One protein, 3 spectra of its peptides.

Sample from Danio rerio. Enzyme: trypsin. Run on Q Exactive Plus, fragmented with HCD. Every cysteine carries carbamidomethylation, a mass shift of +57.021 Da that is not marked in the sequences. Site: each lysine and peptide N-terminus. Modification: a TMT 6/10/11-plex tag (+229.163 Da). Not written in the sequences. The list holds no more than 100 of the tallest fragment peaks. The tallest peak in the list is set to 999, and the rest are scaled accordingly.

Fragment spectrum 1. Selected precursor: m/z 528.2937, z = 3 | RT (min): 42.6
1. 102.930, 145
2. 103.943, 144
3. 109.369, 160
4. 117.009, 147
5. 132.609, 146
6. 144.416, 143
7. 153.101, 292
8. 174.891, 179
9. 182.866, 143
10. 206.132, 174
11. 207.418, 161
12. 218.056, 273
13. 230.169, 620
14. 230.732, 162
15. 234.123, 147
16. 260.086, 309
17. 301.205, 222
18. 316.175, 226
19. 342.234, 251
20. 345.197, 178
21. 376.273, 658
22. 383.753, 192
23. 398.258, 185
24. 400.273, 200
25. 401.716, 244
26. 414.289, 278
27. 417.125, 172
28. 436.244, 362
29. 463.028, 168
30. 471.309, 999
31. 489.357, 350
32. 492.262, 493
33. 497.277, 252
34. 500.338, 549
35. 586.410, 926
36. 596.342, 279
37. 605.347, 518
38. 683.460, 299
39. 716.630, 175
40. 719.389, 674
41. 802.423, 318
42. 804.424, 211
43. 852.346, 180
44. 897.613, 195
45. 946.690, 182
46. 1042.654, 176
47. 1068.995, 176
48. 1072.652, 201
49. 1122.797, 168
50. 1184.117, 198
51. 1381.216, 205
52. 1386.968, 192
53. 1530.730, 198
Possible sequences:
#1 DFINT[+79.9663]PPLK [99%]
Peak annotations: 230.169 [whole tag]; 342.234 [y4^2]; 345.197 [b1]; 376.273 [y1]; 383.753 [y5-98^2]; 489.357 [y2]; 492.262 [b2]; 586.410 [y3]; 605.347 [b3]; 683.460 [y4]; 719.389 [b4]; 802.423 [b5-98]

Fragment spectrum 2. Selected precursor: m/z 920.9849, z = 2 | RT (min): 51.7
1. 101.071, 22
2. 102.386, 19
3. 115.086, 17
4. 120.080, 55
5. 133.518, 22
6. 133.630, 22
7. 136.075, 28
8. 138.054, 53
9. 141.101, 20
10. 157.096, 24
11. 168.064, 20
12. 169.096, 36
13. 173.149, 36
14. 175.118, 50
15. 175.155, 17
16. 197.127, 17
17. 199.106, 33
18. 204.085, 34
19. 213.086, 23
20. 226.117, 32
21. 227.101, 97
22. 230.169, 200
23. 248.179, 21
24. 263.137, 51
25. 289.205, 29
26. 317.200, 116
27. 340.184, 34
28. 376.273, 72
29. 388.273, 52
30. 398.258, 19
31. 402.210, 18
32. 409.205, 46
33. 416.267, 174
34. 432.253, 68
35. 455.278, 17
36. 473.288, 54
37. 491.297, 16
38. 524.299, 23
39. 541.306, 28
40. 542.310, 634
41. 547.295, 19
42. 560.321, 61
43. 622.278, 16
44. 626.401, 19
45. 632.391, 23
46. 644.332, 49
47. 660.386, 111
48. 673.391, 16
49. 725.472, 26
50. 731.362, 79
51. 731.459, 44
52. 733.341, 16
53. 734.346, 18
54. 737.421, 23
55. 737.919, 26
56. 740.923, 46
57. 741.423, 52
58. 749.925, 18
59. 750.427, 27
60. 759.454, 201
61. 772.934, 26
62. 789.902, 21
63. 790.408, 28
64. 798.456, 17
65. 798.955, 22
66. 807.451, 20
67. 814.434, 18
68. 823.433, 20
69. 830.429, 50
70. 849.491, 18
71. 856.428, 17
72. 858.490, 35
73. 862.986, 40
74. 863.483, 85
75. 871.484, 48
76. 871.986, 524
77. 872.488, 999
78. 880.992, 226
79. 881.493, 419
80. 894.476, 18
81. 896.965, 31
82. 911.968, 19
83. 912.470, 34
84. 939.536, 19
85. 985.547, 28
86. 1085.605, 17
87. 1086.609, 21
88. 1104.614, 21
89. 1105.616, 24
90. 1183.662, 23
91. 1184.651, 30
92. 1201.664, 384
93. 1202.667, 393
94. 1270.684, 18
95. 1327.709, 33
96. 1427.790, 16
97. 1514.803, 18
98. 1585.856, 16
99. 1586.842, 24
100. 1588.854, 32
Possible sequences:
#1 SVGS[+79.9663]PPISFLQRPF [99%]
Peak annotations: 101.071 [immonium Q]; 120.080 [immonium F]; 230.169 [whole tag]; 263.137 [y2]; 289.205 [a1]; 317.200 [b1]; 388.273 [a2]; 398.258 [b2-18]; 402.210 [y3-17]; 416.267 [b2]; 455.278 [b3-18]; 473.288 [b3]; 542.310 [b4-98]; 547.295 [y4]; 622.278 [b4-18]; 740.923 [b12-98^2]; 741.423 [b12-98^2+i]; 807.451 [y6]; 849.491 [b7-98]; 871.986 [precursor-98^2]; 872.488 [precursor-98^2+i]; 894.476 [y7]; 911.968 [precursor-18^2]; 912.470 [precursor-17^2]; 1086.609 [y9-18]; 1104.614 [y9]; 1105.616 [y9+i]; 1183.662 [y10-18]; 1201.664 [y10]; 1202.667 [y10+i]; 1270.684 [y11-98]; 1327.709 [y12-98]

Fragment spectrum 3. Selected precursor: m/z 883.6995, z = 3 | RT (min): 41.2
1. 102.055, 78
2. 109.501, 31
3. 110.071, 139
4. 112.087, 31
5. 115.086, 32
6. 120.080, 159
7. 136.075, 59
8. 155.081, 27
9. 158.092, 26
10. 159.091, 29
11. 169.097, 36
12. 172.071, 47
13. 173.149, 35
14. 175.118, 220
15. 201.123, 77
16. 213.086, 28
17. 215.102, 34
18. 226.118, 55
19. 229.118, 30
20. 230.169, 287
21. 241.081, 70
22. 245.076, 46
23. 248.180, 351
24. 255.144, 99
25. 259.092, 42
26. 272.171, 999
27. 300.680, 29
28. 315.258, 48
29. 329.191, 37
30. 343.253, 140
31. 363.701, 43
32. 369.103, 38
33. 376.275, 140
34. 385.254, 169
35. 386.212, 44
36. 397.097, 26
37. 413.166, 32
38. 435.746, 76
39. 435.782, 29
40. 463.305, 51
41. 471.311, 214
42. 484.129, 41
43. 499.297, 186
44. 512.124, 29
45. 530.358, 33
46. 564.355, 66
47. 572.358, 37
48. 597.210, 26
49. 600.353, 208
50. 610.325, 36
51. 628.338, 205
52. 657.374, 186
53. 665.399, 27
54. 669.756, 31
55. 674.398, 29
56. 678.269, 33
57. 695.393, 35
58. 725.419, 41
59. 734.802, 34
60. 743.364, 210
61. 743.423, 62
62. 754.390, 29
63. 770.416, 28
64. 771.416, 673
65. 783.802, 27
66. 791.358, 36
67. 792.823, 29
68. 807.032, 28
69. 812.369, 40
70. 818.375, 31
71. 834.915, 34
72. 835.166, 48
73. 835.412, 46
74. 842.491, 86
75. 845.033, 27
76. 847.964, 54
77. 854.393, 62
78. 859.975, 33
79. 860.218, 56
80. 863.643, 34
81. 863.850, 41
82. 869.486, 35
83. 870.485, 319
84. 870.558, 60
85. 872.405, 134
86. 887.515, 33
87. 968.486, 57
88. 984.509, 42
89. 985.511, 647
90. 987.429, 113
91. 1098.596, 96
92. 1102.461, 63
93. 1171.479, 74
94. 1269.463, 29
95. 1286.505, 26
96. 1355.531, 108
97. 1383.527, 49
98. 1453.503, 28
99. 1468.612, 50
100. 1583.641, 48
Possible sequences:
#1 IQEGNVDIS[+79.9663]DS[+79.9663]DDEDENLPR [99%]
Peak annotations: 102.055 [immonium E]; 112.087 [immonium R-17]; 158.092 [y1-17]; 172.071 [internal-GN]; 175.118 [y1]; 201.123 [internal-DI-28]; 215.102 [internal-VD]; 229.118 [internal-DI]; 230.169 [whole tag]; 245.076 [internal-DE]; 255.144 [y2-17]; 272.171 [y2]; 315.258 [a1]; 343.253 [b1]; 385.254 [y3]; 471.311 [b2]; 499.297 [y4]; 572.358 [a3]; 600.353 [b3]; 610.325 [y5-18]; 628.338 [y5]; 657.374 [b4]; 743.364 [y6]; 743.423 [a5]; 754.390 [b5-17]; 771.416 [b5]; 783.802 [y13-98^2]; 842.491 [a6]; 854.393 [y7-18]; 870.485 [b6]; 872.405 [y7]; 968.486 [b7-17]; 985.511 [b7]; 987.429 [y8]; 1098.596 [b8]; 1102.461 [y9]; 1171.479 [y10-98]; 1269.463 [y10]; 1286.505 [y11-98]; 1453.503 [y12-98]

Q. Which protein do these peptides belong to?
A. RNA polymerase I-specific transcription initiation factor RRN3 (rrn3, A0A0R4ICI5).

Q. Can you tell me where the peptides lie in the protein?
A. DFINTPPLK (7-15), IQEGNVDISDSDDEDENLPR (129-148), SVGSPPISFLQRPF (599-612).

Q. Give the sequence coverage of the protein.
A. Coverage: 43 of 612 residues, 7%.